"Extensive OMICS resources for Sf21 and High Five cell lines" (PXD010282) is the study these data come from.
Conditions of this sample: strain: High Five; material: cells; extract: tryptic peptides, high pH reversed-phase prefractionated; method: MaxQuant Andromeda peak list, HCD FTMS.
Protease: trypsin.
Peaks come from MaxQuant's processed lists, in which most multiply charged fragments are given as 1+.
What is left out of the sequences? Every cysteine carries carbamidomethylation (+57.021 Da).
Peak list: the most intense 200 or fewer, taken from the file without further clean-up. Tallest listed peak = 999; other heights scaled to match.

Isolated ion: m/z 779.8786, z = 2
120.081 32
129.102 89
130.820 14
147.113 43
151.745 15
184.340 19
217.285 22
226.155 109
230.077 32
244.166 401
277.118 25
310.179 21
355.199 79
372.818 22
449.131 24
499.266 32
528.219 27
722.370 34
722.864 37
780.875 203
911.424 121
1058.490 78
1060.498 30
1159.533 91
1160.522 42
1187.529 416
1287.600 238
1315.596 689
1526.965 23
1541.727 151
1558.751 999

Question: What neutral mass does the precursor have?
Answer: First m/z − 1.00728, then × 2: 1557.743 Da.

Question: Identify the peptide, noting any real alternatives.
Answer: DNLRPEGEFEQPK, almost certain, 99%

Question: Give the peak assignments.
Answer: 147.113 y1 | 244.166 y2 | 1060.498 y9 | 722.370 y12++ | 230.077 b2 | 499.266 b4 | 911.424 b8 | 1058.490 b9 | 1187.529 b10 | 1315.596 b11 | 129.102 y1-H2O | 226.155 y2-H2O | 355.199 y3-NH3 | 1159.533 a10 | 1287.600 a11 | 1558.751 precursor | 277.118 int EF | 120.081 imm F

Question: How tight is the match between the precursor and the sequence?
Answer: Theoretical m/z 779.8784; mass error +0.2 ppm.

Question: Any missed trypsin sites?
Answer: No, none.

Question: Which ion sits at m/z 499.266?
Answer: You are looking at b4 at m/z 499.266, which corresponds to the first 4 residues (DNLR), charge 1+.